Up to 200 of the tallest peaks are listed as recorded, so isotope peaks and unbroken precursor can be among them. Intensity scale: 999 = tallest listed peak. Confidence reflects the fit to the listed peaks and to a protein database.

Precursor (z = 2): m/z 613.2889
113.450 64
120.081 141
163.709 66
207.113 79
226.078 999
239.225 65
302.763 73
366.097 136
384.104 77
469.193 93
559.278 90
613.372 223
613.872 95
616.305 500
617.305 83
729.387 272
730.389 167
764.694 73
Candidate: FSC(+45.99)IIGPNGSGK, highly likely
Modifications: methylthio (MMTS) blocking on C3 | Formula: C52H84N14O16S2 | Theoretical neutral mass: 1224.5631 Da | Explained intensity: 47% | Cleavages seen: 4 of 11 | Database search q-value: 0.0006 | Species: Homo sapiens | Precursor neutral mass: 1224.563 Da | Stretches of unproven order: F1-C3, P7-K12
Peak annotations:
y6: 559.278
y7: 616.305
y8: 729.387
b3: 384.104
b3-H2O: 366.097
a2: 207.113
immonium F: 120.081
y7 isotope: 617.305
y8 isotope: 730.389

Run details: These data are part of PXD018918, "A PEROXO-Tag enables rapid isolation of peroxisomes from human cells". Taxonomy: Homo sapiens. Conditions of this sample: strain: HEK293T; material: whole-cell lysate; extract: none (whole-cell digest); pool: Control-PEROXO and HA-PEROXO cells combined, high pH fractionated. The proteins underwent trypsin digestion. Data acquired on Q Exactive HF-X.